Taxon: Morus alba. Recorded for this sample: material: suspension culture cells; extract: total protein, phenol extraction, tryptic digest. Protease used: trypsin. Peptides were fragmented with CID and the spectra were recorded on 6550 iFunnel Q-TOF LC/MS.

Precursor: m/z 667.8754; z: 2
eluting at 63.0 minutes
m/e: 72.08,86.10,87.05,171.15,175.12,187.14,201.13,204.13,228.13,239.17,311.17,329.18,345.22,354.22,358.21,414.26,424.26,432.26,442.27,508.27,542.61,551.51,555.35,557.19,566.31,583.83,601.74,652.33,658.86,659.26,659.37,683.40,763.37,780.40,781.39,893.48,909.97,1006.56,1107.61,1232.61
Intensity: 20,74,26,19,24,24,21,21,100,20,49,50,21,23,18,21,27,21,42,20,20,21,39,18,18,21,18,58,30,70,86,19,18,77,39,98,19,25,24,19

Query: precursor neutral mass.
It is 1333.736 Da, since (m/z − 1.00728) × 2 gives that value.

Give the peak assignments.
y1 +R (175.12), y3 +GI (345.22), y4 +S (432.26), y6 +GY (652.33), y7 +Q (780.40), y8 +L (893.48), y9 +L (1006.56), y10 +T (1107.61), b2 +IN (228.13), b3 +T (329.18), b4 +L (442.27), b5 +L (555.35), b6 +Q (683.40), y7-NH3 (763.37), b3-H2O (311.17), b4-H2O (424.26), parent-H2O^2+ (658.86), parent-NH3^2+ (659.37), imm(L/I) (86.10), imm(N) (87.05)

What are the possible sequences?
1) INTLLQGYSGIR | very high, 99%

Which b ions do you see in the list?
b2, b3, b4, b5 and b6.

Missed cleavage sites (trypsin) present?
No.

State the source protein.
Phenylalanine ammonia-lyase (PAL, D7RHB8), residues 174 to 185 (shared; other genes: 4).